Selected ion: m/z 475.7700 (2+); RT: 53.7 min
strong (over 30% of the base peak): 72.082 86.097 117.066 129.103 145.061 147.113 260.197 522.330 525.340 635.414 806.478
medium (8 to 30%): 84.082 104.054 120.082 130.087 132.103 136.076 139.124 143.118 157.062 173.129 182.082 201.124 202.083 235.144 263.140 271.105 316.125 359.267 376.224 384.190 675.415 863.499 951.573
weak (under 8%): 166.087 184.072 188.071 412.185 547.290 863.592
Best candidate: SGGNIYVLK
Reliability: secure
Calculated monoisotopic mass: 949.5233 Da; Intensity explained: 75%; Protein match: Proto-oncogene tyrosine-protein kinase ROS (ROS1, P08922); Protein's organism: Homo sapiens; Measured neutral mass: 949.525 Da
Peaks accounted for: imm(L/I) (86.097), b2 (145.061), y4 (522.330), y1 (147.113), a2 (117.066), y7 (806.478), y2 (260.197), y1-H2O (129.103), imm(V) (72.082), y5 (635.414), imm(Y) (136.076), y1-NH3 (130.087), b3 (202.083), y3 (359.267), y8 (863.499), b4 (316.125), imm(K-NH3) (84.082), internal-YV (263.140), internal-IYV (376.224), internal-YV-CO (235.144), b5-NH3 (412.185), b3-H2O (184.072)

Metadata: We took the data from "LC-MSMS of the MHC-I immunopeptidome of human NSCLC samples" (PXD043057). The material is from Homo sapiens. Conditions of this sample: material: lung tumor tissue; clinical group: non-small cell lung carcinoma; extract: MHC class I immunoprecipitation (W6/32), eluted peptides. Protease treatment was omitted before the peptides were measured. Mass spectrometer: orbitrap.